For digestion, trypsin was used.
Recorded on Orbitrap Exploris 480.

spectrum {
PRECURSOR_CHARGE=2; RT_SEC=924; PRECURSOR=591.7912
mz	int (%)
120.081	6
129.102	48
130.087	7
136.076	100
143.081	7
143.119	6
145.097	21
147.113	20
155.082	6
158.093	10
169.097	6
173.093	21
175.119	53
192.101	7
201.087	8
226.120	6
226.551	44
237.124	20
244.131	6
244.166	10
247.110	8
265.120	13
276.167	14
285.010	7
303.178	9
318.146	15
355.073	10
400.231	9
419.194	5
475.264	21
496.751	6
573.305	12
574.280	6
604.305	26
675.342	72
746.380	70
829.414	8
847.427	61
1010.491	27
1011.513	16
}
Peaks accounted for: 175.119 -> y1 +R | 276.167 -> y2 +T | 475.264 -> y4 +AQ | 604.305 -> y5 +E | 675.342 -> y6 +A | 746.380 -> y7 +A | 847.427 -> y8 +T | 1010.491 -> y9 +Y | 173.093 -> b2 +AT | 158.093 -> y1-NH3 | 829.414 -> y8-H2O | 155.082 -> b2-H2O | 318.146 -> b3-H2O | 419.194 -> b4-H2O | 145.097 -> a2 | 143.081 -> int. AA | 201.087 -> int. AE | 226.120 -> int. TAA-H2O | 237.124 -> int. TY-CO | 244.131 -> int. TAA | 247.110 -> int. TY-H2O | 265.120 -> int. TY | 136.076 -> imm. Y
Peptide candidates:
1. ATYTAAEAQTR: near certain, 99%
Monoisotopic mass: 1181.5677 Da
Cleavages seen: 8 of 10
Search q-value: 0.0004
Measured neutral mass: 1181.568 Da
Residues the ladder does not order: A1-T2, A8-Q9